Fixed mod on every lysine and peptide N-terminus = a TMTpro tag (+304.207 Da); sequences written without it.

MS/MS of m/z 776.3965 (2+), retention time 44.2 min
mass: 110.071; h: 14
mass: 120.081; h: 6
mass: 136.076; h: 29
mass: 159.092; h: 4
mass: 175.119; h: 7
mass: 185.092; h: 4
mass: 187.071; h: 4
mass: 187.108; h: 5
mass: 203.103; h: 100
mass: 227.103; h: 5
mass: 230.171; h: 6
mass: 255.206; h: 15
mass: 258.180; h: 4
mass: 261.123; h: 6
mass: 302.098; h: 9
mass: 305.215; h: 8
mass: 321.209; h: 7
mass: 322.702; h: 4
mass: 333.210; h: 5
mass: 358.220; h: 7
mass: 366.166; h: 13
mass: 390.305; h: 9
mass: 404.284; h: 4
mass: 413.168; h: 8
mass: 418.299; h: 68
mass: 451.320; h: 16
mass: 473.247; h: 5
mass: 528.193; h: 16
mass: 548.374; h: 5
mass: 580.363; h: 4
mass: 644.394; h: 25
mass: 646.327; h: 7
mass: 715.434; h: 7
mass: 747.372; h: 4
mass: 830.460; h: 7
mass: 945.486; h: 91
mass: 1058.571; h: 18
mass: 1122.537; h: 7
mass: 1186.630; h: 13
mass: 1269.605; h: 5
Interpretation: LPEADDIQYPS
ID confidence: high, 99%
Modified residues: only the fixed ones | Elemental formula: C63[13C]7H107N13[15N]2O24 | Calculated mass: 1550.7789 Da | Share of listed intensity explained: 76% | Cleavages seen: 8 of 10 | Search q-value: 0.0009 | Protein: Prolyl endopeptidase (Prep, Q9QUR6) | Position in protein: 622-632 | Species: Mus musculus | Order taken from the database: P2-E3, P10-S11
Ions assigned:
203.103  y2
366.166  y3
418.299  b1
644.394  b3
715.434  b4
830.460  b5
945.486  b6
1058.571  b7
1186.630  b8
185.092  y2-H2O
390.305  a1
187.071  int AD
227.103  int PE
261.123  int YP
302.098  int ADD
413.168  int PEAD
528.193  int PEADD
136.076  imm Y
305.215  cleaved tag

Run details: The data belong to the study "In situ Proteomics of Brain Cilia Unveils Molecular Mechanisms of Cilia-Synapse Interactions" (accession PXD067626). Taxon: Mus musculus. Conditions of this sample: extract: streptavidin-enriched biotinylated proteins; fraction: fraction 2. The protease used was trypsin. MS/MS fragmentation: HCD.